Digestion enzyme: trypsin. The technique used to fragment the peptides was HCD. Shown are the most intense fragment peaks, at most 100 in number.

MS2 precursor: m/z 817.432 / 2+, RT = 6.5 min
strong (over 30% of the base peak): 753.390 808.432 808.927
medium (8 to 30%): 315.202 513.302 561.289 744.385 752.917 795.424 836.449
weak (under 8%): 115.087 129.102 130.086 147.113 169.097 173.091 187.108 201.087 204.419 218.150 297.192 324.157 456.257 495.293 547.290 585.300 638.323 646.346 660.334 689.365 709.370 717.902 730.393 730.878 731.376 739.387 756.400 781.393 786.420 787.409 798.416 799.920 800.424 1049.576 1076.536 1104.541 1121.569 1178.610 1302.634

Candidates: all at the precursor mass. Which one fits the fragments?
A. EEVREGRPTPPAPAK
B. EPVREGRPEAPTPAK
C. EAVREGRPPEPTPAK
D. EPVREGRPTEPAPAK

C (EAVREGRPPEPTPAK). The b and y ions that match come to 6 for A, 9 for B, 17 for C and 6 for D.

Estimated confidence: 90%
Identified fragments: 129.102 (y1-H2O) | 130.086 (y1-NH3) | 147.113 (y1) | 169.097 (PA internal) | 173.091 (a2) | 201.087 (b2) | 218.150 (y2) | 297.192 (y3-H2O) | 315.202 (y3) | 324.157 (PPE internal) | 456.257 (b4) | 495.293 (y5-H2O) | 513.302 (y5) | 561.289 (b10^2) | 585.300 (b5) | 660.334 (b12^2) | 739.387 (y7) | 744.385 (b14^2) | 752.917 (y14^2) | 781.393 (b7-NH3) | 798.416 (b7) | 808.432 (precursor-H2O^2) | 808.927 (precursor-NH3^2) | 836.449 (y8) | 1049.576 (y10) | 1104.541 (b10-NH3) | 1121.569 (b10) | 1178.610 (y11) | 1302.634 (b12-NH3)